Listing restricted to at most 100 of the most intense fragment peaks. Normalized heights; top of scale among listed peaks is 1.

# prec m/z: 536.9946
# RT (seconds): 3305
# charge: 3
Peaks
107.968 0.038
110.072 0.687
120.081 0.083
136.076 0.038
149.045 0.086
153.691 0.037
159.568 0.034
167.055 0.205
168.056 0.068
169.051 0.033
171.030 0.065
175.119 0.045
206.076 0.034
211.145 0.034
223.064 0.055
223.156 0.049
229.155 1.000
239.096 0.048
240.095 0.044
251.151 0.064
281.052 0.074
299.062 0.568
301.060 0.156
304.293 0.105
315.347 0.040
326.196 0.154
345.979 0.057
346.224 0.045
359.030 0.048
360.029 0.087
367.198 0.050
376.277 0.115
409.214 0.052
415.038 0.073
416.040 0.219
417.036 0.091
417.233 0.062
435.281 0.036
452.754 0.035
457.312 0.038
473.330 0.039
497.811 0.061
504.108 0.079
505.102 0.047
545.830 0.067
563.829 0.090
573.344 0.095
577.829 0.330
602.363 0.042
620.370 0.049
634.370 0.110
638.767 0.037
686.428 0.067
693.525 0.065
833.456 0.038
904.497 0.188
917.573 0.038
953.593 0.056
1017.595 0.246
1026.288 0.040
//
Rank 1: [TMT6plex]-ELTLM[Oxidation]ALHIIPL
Posterior probability: 0.99
Next best: none found
Calculated monoisotopic mass: 1607.9523 Da; Intensity explained: 45%; Backbone bonds with an ion: 8 of 11; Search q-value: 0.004; Measured neutral mass: 1607.962 Da; Order not shown by the fragments: E1-T3, P11-L12
Peak annotations: 229.155 [y(2)] | 573.344 [b(3)] | 686.428 [b(4)] | 833.456 [b(5)] | 904.497 [b(6)] | 1017.595 [b(7)] | 577.829 [b(8)^2] | 634.370 [b(9)^2] | 211.145 [y(2)-H2O] | 953.593 [b(7)-CH4SO] | 223.156 [int LH-CO] | 251.151 [int LH] | 110.072 [imm(H)]

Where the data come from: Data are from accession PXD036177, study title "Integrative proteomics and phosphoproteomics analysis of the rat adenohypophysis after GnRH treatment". Sample source (organism): Rattus norvegicus. Conditions of this sample: material: adenohypophysis; multiplexed conditions: negative control and GnRH (gonadorelin) treated. The proteins had been digested by trypsin. MS/MS on Q Exactive HF, fragmentation by HCD.